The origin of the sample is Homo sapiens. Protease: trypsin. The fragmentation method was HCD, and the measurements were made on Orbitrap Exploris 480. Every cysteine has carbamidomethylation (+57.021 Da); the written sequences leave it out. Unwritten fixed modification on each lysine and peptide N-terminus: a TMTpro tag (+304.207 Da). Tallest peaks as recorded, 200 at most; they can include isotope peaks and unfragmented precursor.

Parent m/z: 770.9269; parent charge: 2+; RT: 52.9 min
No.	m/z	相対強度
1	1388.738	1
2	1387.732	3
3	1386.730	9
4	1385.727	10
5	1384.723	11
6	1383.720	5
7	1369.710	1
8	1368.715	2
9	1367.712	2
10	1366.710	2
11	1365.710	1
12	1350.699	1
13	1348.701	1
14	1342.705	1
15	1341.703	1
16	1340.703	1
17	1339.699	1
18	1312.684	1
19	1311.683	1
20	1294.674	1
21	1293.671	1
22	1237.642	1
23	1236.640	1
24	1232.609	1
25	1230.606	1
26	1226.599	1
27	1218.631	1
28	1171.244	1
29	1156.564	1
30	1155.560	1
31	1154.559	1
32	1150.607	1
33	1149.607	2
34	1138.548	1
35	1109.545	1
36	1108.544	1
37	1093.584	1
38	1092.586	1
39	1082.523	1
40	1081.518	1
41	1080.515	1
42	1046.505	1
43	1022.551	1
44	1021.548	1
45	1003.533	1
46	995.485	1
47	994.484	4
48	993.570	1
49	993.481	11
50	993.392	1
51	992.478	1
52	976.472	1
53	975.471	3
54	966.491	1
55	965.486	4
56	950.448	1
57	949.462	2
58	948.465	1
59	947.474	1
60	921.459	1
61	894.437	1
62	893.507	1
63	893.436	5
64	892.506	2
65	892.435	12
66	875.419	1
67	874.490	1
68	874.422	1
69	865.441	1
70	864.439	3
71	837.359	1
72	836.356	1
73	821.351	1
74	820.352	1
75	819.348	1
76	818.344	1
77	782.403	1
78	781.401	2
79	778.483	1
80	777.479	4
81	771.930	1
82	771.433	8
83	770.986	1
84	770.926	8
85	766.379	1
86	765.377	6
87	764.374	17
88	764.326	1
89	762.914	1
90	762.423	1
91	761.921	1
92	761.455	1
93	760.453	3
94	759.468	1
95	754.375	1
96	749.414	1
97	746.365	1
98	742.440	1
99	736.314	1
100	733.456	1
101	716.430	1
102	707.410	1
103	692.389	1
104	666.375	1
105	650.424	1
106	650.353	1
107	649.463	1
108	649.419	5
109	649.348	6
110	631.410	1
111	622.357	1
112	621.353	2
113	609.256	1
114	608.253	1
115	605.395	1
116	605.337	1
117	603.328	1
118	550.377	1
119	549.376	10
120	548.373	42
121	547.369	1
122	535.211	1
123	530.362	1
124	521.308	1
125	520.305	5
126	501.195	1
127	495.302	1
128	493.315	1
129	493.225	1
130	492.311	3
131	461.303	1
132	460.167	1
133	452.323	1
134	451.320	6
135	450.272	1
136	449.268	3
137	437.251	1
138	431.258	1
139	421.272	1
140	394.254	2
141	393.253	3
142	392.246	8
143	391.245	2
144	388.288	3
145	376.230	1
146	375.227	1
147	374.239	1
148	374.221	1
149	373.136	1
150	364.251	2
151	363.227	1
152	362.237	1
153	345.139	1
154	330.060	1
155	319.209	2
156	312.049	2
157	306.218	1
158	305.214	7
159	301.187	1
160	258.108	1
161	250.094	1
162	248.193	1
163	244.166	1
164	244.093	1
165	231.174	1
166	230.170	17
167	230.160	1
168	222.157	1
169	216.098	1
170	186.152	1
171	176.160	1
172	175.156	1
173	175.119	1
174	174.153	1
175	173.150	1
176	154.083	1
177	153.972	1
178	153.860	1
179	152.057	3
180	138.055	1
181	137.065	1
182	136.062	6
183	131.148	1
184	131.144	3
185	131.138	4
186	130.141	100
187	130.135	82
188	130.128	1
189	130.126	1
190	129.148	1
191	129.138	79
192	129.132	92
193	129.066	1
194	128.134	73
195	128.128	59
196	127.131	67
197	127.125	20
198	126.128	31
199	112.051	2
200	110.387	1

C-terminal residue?
Lysine (K).

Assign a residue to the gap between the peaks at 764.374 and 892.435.
The gap comes to 128.061. The residue that fits is glutamine (Q), residue mass 128.059.

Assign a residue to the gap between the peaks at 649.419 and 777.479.
The step is 128.060; glutamine (Q) has residue mass 128.059 and matches it.

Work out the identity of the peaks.
126.128 -> reporter; 127.125 -> reporter; 127.131 -> reporter; 128.128 -> reporter; 128.134 -> reporter; 129.066 -> int. GA; 129.132 -> reporter; 129.138 -> reporter; 130.128 -> reporter; 130.135 -> reporter; 130.141 -> reporter; 131.138 -> reporter; 131.144 -> reporter; 131.148 -> reporter; 216.098 -> int. DQ-CO; 244.093 -> int. DQ; 258.108 -> int. GAE; 305.214 -> tag ion; 306.218 -> tag ion isotope; 345.139 -> int. DQT; 364.251 -> a1+; 373.136 -> int. EDQ; 392.246 -> b1+; 393.253 -> b1+ isotope; 421.272 -> a2+; 431.258 -> b2-H2O+; 449.268 -> b2+; 450.272 -> b2+ isotope; 451.320 -> y1+; 452.323 -> y1+ isotope; 492.311 -> a3+; 493.315 -> a3+ isotope; 520.305 -> b3+; 521.308 -> b3+ isotope; 530.362 -> y2-H2O+; 548.373 -> y2+; 549.376 -> y2+ isotope; 550.377 -> y2+ 2nd isotope; 621.353 -> a4+; 622.357 -> a4+ isotope; 631.410 -> y3-H2O+; 649.348 -> b4+; 649.419 -> y3+; 650.353 -> b4+ isotope; 650.424 -> y3+ isotope; 746.365 -> b5-H2O+; 759.468 -> y4-H2O+; 760.453 -> y4-NH3+; 761.455 -> y4-NH3+ isotope; 761.921 -> precursor-H2O++; 762.423 -> precursor-H2O++ isotope; 764.374 -> b5+; 765.377 -> b5+ isotope; 766.379 -> b5+ 2nd isotope; 770.926 -> precursor++; 771.433 -> precursor++ isotope; 771.930 -> precursor++ 2nd isotope; 777.479 -> y4+; 778.483 -> y4+ isotope; 864.439 -> a6+; 865.441 -> a6+ isotope; 874.422 -> b6-H2O+; 874.490 -> y5-H2O+; 875.419 -> b6-H2O+ isotope; 892.435 -> b6+; 892.506 -> y5+; 893.436 -> b6+ isotope; 893.507 -> y5+ isotope; 894.437 -> b6+ 2nd isotope; 965.486 -> a7+; 966.491 -> a7+ isotope; 975.471 -> b7-H2O+; 976.472 -> b7-H2O+ isotope; 993.481 -> b7+; 994.484 -> b7+ isotope; 995.485 -> b7+ 2nd isotope; 1003.533 -> y6-H2O+; 1021.548 -> y6+; 1022.551 -> y6+ isotope; 1092.586 -> y7+; 1093.584 -> y7+ isotope; 1149.607 -> y8+; 1150.607 -> y8+ isotope

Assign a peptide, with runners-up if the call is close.
SGAEDQTPK
Confidence: 99%